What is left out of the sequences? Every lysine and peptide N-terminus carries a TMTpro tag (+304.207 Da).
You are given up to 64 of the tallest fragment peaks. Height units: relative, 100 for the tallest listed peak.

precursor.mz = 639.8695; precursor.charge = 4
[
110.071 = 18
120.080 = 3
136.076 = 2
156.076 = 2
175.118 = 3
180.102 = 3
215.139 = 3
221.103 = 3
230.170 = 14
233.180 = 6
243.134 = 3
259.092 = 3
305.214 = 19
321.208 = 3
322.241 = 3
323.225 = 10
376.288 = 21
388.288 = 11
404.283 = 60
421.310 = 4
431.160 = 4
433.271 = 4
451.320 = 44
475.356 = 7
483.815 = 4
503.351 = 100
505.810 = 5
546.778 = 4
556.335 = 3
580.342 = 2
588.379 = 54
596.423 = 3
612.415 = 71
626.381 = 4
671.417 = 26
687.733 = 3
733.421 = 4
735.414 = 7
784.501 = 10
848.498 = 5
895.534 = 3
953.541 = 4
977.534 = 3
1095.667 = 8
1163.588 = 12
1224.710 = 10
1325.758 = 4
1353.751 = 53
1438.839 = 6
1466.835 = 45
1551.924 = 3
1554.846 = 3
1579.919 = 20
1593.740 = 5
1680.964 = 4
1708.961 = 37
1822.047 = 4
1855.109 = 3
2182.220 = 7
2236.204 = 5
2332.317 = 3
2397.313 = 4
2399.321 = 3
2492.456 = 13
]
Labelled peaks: y1+ 451.320, y2+ 588.379, y3+ 735.414, y4+ 848.498, y5+ 977.534, b1+ 433.271, b3++ 483.815, b4+ 1095.667, b5+ 1224.710, b6+ 1353.751, b7+ 1466.835, b8+ 1579.919, b9+ 1708.961, b10+ 1822.047, y3-CH4SO+ 671.417, y4-CH4SO+ 784.501, a6+ 1325.758, a7+ 1438.839, a8+ 1551.924, a9+ 1680.964, imm(H) 110.071, whole tag 305.214
Top candidate: QKTEEELLEIM[Oxidation]HK
Certainty: 99%
Other candidates: none found
PTMs: oxidation on M11
Molecular formula: C94[13C]21H193N21[15N]6O34S
Intensity explained: 48%
Bond coverage: 11 of 12
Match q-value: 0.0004
Protein: Carboxylesterase 1F (Ces1f, Q91WU0)
Residues: 287-299
Taxon: Mus musculus

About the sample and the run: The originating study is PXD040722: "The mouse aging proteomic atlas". The sample was prepared from Mus musculus. Sample details: strain: C57BL/6J; genotype: wild type; mixed in run: ages 6, 15, 24 and 30 months. Digested with trypsin. Instrument = Orbitrap Fusion Lumos.